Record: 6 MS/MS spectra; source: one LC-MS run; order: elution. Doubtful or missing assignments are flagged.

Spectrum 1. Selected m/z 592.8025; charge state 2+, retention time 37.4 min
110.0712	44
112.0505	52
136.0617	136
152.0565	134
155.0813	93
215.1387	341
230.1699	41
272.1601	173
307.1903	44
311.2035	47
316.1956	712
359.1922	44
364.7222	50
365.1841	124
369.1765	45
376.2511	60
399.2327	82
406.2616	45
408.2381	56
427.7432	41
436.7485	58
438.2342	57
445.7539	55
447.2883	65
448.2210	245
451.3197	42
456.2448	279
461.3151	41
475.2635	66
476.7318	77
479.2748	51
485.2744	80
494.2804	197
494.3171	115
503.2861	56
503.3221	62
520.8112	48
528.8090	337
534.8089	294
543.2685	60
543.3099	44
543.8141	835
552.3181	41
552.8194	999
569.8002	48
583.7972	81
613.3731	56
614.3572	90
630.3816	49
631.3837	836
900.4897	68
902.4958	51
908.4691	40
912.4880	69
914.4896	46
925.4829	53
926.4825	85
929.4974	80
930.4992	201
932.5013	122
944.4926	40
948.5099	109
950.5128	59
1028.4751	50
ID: [+304.2071]-RST[+79.9663]PSGPV, probability 0.80; or [+304.2071]-RS[+79.9663]TPSGPV, probability 0.20
Peak labels for the first candidate:
110.0712	44	?
112.0505	52	?
136.0617	136	?
152.0565	134	?
155.0813	93	?
215.1387	341	y2
230.1699	41	?
272.1601	173	y3
307.1903	44	?
311.2035	47	?
316.1956	712	?
359.1922	44	y4
364.7222	50	b4-H3PO4^2
365.1841	124	?
369.1765	45	?
376.2511	60	?
399.2327	82	?
406.2616	45	?
408.2381	56	b5-H3PO4^2
427.7432	41	?
436.7485	58	b6-H3PO4^2
438.2342	57	y5-H2O
445.7539	55	?
447.2883	65	?
448.2210	245	b5-H2O^2
451.3197	42	?
456.2448	279	y5
461.3151	41	b1
475.2635	66	?
476.7318	77	b6-H2O^2
479.2748	51	?
485.2744	80	b7-H3PO4^2
494.2804	197	?
494.3171	115	?
503.2861	56	?
503.3221	62	?
520.8112	48	?
528.8090	337	?
534.8089	294	?
543.2685	60	?
543.3099	44	?
543.8141	835	prec-H3PO4^2
552.3181	41	?
552.8194	999	?
569.8002	48	?
583.7972	81	prec-H2O^2
613.3731	56	?
614.3572	90	?
630.3816	49	?
631.3837	836	b3-H3PO4
900.4897	68	?
902.4958	51	?
908.4691	40	?
912.4880	69	?
914.4896	46	?
925.4829	53	?
926.4825	85	?
929.4974	80	?
930.4992	201	?
932.5013	122	?
944.4926	40	?
948.5099	109	?
950.5128	59	?
1028.4751	50	?

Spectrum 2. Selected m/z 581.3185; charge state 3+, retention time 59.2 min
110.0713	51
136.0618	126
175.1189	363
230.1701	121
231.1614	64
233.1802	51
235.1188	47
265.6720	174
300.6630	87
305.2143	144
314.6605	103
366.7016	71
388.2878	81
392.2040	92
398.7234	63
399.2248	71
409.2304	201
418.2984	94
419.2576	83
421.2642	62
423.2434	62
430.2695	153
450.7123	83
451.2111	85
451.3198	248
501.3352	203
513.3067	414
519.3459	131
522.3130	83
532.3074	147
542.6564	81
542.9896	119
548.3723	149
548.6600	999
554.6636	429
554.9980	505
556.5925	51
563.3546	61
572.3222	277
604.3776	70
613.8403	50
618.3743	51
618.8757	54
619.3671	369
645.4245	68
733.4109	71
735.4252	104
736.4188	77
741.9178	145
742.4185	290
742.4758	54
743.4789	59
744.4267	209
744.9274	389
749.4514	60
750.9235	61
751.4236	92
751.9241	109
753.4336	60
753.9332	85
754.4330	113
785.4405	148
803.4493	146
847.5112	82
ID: [+304.2071]-LTPSRPS[+79.9663]PLPHR, probability 0.95
Peak labels:
110.0713	51	H immonium
136.0618	126	?
175.1189	363	y1
230.1701	121	?
231.1614	64	?
233.1802	51	?
235.1188	47	?
265.6720	174	?
300.6630	87	?
305.2143	144	tag ion
314.6605	103	?
366.7016	71	?
388.2878	81	?
392.2040	92	y3-NH3
398.7234	63	?
399.2248	71	?
409.2304	201	y3
418.2984	94	b1
419.2576	83	?
421.2642	62	b5-H2O^2
423.2434	62	?
430.2695	153	b5^2
450.7123	83	?
451.2111	85	?
451.3198	248	?
501.3352	203	b2-H2O
513.3067	414	b7-H3PO4^2
519.3459	131	b2
522.3130	83	y4
532.3074	147	?
542.6564	81	?
542.9896	119	?
548.3723	149	?
548.6600	999	prec-H3PO4^3
554.6636	429	?
554.9980	505	?
556.5925	51	?
563.3546	61	?
572.3222	277	?
604.3776	70	?
613.8403	50	y11-H3PO4^2
618.3743	51	b9-H3PO4^2
618.8757	54	b9-H3PO4^2 13C
619.3671	369	y5
645.4245	68	?
733.4109	71	?
735.4252	104	b11-H3PO4^2
736.4188	77	?
741.9178	145	?
742.4185	290	?
742.4758	54	?
743.4789	59	?
744.4267	209	?
744.9274	389	?
749.4514	60	?
750.9235	61	?
751.4236	92	?
751.9241	109	?
753.4336	60	?
753.9332	85	?
754.4330	113	?
785.4405	148	y7-H3PO4
803.4493	146	?
847.5112	82	?

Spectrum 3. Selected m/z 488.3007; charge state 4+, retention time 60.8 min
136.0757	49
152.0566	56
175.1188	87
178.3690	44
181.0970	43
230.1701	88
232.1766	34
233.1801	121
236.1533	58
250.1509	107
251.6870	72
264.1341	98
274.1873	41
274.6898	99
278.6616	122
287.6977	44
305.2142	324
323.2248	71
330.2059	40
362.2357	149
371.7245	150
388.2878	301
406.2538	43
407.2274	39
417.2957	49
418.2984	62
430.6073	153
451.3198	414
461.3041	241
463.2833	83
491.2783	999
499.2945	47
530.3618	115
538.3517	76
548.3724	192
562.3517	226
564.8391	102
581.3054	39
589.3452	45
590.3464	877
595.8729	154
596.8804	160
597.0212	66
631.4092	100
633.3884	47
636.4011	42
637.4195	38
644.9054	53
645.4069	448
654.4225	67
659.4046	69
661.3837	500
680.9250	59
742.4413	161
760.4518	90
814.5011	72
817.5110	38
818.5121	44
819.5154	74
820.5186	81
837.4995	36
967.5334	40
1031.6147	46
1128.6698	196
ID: [+304.2071]-GEVAPK[+304.2071]ET[-18.0106]PK[+304.2071], probability 0.85; or [+304.2071]-GEVAPK[+304.2071]E[-18.0106]TPK[+304.2071], probability 0.05
Peak labels for the first candidate:
136.0757	49	?
152.0566	56	?
175.1188	87	?
178.3690	44	?
181.0970	43	T[-18.0106]P internal
230.1701	88	?
232.1766	34	?
233.1801	121	?
236.1533	58	?
250.1509	107	?
251.6870	72	?
264.1341	98	?
274.1873	41	?
274.6898	99	y2^2
278.6616	122	?
287.6977	44	?
305.2142	324	tag ion
323.2248	71	?
330.2059	40	?
362.2357	149	b1
371.7245	150	y4-H2O^2
388.2878	301	?
406.2538	43	?
407.2274	39	?
417.2957	49	?
418.2984	62	?
430.6073	153	y6^3
451.3198	414	y1
461.3041	241	?
463.2833	83	a2
491.2783	999	b2
499.2945	47	?
530.3618	115	y2-H2O
538.3517	76	?
548.3724	192	y2
562.3517	226	a3
564.8391	102	?
581.3054	39	?
589.3452	45	?
590.3464	877	b3
595.8729	154	b6^2
596.8804	160	y5^2
597.0212	66	?
631.4092	100	y3
633.3884	47	a4
636.4011	42	y6-H2O^2
637.4195	38	?
644.9054	53	?
645.4069	448	y6^2
654.4225	67	?
659.4046	69	PK[+304.2071]E internal
661.3837	500	b4
680.9250	59	y7^2
742.4413	161	y4-H2O
760.4518	90	y4
814.5011	72	?
817.5110	38	?
818.5121	44	?
819.5154	74	?
820.5186	81	?
837.4995	36	?
967.5334	40	?
1031.6147	46	?
1128.6698	196	?

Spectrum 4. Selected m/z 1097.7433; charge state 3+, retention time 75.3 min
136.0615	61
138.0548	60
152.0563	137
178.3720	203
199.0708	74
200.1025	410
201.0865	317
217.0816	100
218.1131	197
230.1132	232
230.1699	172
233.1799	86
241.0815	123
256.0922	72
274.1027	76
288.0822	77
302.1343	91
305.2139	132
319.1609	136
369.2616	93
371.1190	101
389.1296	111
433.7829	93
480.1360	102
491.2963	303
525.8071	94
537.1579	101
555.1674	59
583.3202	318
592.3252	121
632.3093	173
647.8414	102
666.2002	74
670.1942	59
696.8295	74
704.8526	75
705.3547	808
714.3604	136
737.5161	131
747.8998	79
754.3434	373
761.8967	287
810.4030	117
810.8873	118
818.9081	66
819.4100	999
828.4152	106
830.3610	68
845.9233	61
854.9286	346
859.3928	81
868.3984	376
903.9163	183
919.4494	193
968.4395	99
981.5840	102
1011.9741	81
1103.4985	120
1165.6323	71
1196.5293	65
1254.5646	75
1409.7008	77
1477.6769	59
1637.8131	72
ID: [+304.2071]-K[+304.2071]EDS[+79.9663]DEDLDAES[+79.9663]DS[+79.9663]DGEDGDTQA, probability 0.98
Peak labels:
136.0615	61	?
138.0548	60	?
152.0563	137	?
178.3720	203	?
199.0708	74	DT-H2O internal
200.1025	410	y2-H2O
201.0865	317	y2-NH3
217.0816	100	DT internal
218.1131	197	y2
230.1132	232	TQ internal
230.1699	172	?
233.1799	86	?
241.0815	123	?
256.0922	72	GDT-H2O internal
274.1027	76	GDT internal
288.0822	77	DGD internal
302.1343	91	y3-NH3
305.2139	132	tag ion
319.1609	136	y3
369.2616	93	b1^2
371.1190	101	?
389.1296	111	DGDT internal
433.7829	93	b2^2
480.1360	102	?
491.2963	303	b3^2
525.8071	94	b4-H3PO4^2
537.1579	101	?
555.1674	59	?
583.3202	318	b5-H3PO4^2
592.3252	121	?
632.3093	173	b5^2
647.8414	102	b6-H3PO4^2
666.2002	74	?
670.1942	59	?
696.8295	74	b6^2
704.8526	75	?
705.3547	808	b7-H3PO4^2
714.3604	136	?
737.5161	131	b1
747.8998	79	?
754.3434	373	b7^2
761.8967	287	b8-H3PO4^2
810.4030	117	?
810.8873	118	b8^2
818.9081	66	?
819.4100	999	b9-H3PO4^2
828.4152	106	?
830.3610	68	?
845.9233	61	?
854.9286	346	b10-H3PO4^2
859.3928	81	b9-H2O^2
868.3984	376	b9^2
903.9163	183	b10^2
919.4494	193	b11-H3PO4^2
968.4395	99	b11^2
981.5840	102	b3
1011.9741	81	?
1103.4985	120	?
1165.6323	71	b5-H3PO4
1196.5293	65	?
1254.5646	75	?
1409.7008	77	b7-H3PO4
1477.6769	59	?
1637.8131	72	b9-H3PO4

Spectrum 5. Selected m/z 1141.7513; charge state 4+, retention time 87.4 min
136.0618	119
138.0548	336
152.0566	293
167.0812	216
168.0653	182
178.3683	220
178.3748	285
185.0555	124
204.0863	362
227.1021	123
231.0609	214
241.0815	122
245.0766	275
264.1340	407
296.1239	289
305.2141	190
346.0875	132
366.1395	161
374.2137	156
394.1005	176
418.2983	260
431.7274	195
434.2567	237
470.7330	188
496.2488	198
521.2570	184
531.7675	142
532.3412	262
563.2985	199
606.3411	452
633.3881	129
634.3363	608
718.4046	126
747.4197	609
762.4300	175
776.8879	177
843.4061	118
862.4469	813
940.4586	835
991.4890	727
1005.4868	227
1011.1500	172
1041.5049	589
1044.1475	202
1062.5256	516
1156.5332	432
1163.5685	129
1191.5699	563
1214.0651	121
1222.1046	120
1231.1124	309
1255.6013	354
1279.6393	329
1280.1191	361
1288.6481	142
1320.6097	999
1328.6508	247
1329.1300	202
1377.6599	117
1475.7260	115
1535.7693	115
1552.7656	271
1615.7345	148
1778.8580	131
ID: [+304.2071]-EEALDEAEEPES[+79.9663]PPPPPRS[+79.9663]PS[+79.9663]PEPTVVDTPSHASQSAR, probability 0.90
Peak labels:
136.0618	119	?
138.0548	336	?
152.0566	293	?
167.0812	216	?
168.0653	182	?
178.3683	220	?
178.3748	285	?
185.0555	124	?
204.0863	362	?
227.1021	123	EP internal
231.0609	214	?
241.0815	122	?
245.0766	275	DE internal
264.1340	407	?
296.1239	289	?
305.2141	190	tag ion
346.0875	132	?
366.1395	161	?
374.2137	156	?
394.1005	176	PES[+79.9663] internal
418.2983	260	?
431.7274	195	?
434.2567	237	b1
470.7330	188	y9^2
496.2488	198	?
521.2570	184	y10^2
531.7675	142	?
532.3412	262	?
563.2985	199	b2
606.3411	452	a3
633.3881	129	?
634.3363	608	b3
718.4046	126	?
747.4197	609	b4
762.4300	175	?
776.8879	177	y15^2
843.4061	118	y8
862.4469	813	b5
940.4586	835	y9
991.4890	727	b6
1005.4868	227	?
1011.1500	172	?
1041.5049	589	y10
1044.1475	202	?
1062.5256	516	b7
1156.5332	432	y11
1163.5685	129	a8
1191.5699	563	b8
1214.0651	121	?
1222.1046	120	?
1231.1124	309	?
1255.6013	354	y12
1279.6393	329	?
1280.1191	361	?
1288.6481	142	?
1320.6097	999	b9
1328.6508	247	?
1329.1300	202	?
1377.6599	117	?
1475.7260	115	?
1535.7693	115	?
1552.7656	271	y15
1615.7345	148	b12-H3PO4
1778.8580	131	y17

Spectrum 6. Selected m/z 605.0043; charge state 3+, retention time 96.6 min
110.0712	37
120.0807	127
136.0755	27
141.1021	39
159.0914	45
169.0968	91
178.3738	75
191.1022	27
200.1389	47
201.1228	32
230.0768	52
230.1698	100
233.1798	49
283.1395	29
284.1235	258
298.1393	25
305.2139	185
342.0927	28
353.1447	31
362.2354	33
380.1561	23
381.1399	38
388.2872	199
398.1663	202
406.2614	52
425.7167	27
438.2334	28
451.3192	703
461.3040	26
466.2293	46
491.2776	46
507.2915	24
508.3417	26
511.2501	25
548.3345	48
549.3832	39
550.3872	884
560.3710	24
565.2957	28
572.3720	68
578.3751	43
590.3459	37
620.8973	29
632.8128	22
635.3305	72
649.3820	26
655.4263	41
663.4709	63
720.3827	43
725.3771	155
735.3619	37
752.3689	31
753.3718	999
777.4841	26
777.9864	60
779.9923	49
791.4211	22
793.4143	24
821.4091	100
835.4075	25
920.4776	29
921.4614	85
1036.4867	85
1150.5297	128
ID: [+304.2071]-GEDFPAN[+0.9840]NIVK[+304.2071], probability 0.90; or [+304.2071]-GEDFPANN[+0.9840]IVK[+304.2071], probability 0.05
Peak labels for the first candidate:
110.0712	37	?
120.0807	127	F immonium
136.0755	27	?
141.1021	39	PA-CO internal
159.0914	45	?
169.0968	91	PA internal
178.3738	75	?
191.1022	27	?
200.1389	47	?
201.1228	32	?
230.0768	52	N[+0.9840]N internal
230.1698	100	?
233.1798	49	?
283.1395	29	?
284.1235	258	PAN[+0.9840] internal
298.1393	25	?
305.2139	185	tag ion
342.0927	28	?
353.1447	31	?
362.2354	33	b1
380.1561	23	?
381.1399	38	?
388.2872	199	?
398.1663	202	PAN[+0.9840]N internal
406.2614	52	?
425.7167	27	?
438.2334	28	?
451.3192	703	y1
461.3040	26	?
466.2293	46	?
491.2776	46	b2
507.2915	24	?
508.3417	26	?
511.2501	25	PAN[+0.9840]NI internal
548.3345	48	?
549.3832	39	?
550.3872	884	y2
560.3710	24	?
565.2957	28	?
572.3720	68	?
578.3751	43	?
590.3459	37	?
620.8973	29	?
632.8128	22	?
635.3305	72	?
649.3820	26	?
655.4263	41	?
663.4709	63	y3
720.3827	43	?
725.3771	155	a4
735.3619	37	b4-H2O
752.3689	31	?
753.3718	999	b4
777.4841	26	?
777.9864	60	?
779.9923	49	?
791.4211	22	?
793.4143	24	?
821.4091	100	?
835.4075	25	?
920.4776	29	?
921.4614	85	b6
1036.4867	85	b7
1150.5297	128	b8

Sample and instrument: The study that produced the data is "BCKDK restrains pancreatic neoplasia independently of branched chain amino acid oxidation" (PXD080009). Origin (species): Mus musculus. Pancreas ground under liquid nitrogen, lysed with SDC, S-trap tryptic digestion, TMTpro 16-plex labelling, Fe-NTA phosphopeptide enrichment, nanoLC Orbitrap Fusion Lumos with FAIMS, DDA hrMS2. Sample conditions: material: pancreas tissue; extract: phosphopeptide enrichment (Fe-NTA). The proteins were cleaved with trypsin. Tandem mass spectra were obtained on Orbitrap Fusion Lumos by means of HCD fragmentation.